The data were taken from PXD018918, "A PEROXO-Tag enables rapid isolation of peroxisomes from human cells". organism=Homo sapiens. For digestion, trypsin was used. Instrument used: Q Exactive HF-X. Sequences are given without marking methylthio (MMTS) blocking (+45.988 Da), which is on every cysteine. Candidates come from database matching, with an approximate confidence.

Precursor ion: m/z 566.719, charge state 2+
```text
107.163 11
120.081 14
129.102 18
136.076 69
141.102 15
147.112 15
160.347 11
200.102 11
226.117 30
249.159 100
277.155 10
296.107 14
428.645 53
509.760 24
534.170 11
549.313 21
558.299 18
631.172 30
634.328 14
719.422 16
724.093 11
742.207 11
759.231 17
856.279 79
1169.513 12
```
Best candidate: YIPQCGECK
ID confidence: near certain, 99%
Chemical formula: C46H73N11O14S4
Monoisotopic mass: 1131.4221 Da
Cleavages seen: 5 of 8
Protein: Alcohol dehydrogenase class-3 (ADH5, P11766)
Location: 93-101
Precursor neutral mass: 1131.423 Da
Fragment annotation: y1 at 147.112, y2 at 296.107, y5 at 631.172, y6 at 759.231, y7 at 856.279, y7 2+ at 428.645, b2 at 277.155, y1-H2O at 129.102, y6-NH3 at 742.207, a2 at 249.159, int. PQ at 226.117, imm(Y) at 136.076